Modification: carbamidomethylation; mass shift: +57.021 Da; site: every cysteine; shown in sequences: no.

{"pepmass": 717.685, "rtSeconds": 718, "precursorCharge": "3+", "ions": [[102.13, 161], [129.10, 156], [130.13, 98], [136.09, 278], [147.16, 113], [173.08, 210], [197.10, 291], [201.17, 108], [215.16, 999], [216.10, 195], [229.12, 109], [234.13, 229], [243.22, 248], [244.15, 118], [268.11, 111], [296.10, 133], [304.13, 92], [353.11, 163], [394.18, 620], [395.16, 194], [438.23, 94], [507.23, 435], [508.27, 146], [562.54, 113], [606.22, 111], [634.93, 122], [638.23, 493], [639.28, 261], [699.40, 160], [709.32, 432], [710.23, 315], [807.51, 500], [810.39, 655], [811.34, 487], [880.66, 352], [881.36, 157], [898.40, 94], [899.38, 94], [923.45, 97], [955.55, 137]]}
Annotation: 147.16 -> y1+, 234.13 -> y2+, 394.18 -> y3+, 507.23 -> y4+, 638.23 -> y5+, 709.32 -> y6+, 810.39 -> y7+, 923.45 -> y8+, 243.22 -> b2+, 898.40 -> b8+, 129.10 -> y1-H2O+, 296.10 -> b3-H2O+, 353.11 -> b4-H2O+, 881.36 -> b8-NH3+, 102.13 -> a1+, 215.16 -> a2+, 395.16 -> y3+ isotope, 508.27 -> y4+ isotope, 639.28 -> y5+ isotope
Shortlist:
1) ELAGLREENESLTAMLCSK 0.99
Modifications: only the fixed ones
Monoisotopic mass: 2150.0348 Da
Bond coverage: 10 of 18
Precursor neutral mass: 2150.033 Da

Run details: Spectral libraries for DIA and PRM assays of viral proteins were also generated. The digestion used trypsin. The data come from Orbitrap Fusion Lumos. Low-resolution MS/MS; allow 0.5 m/z on fragment masses.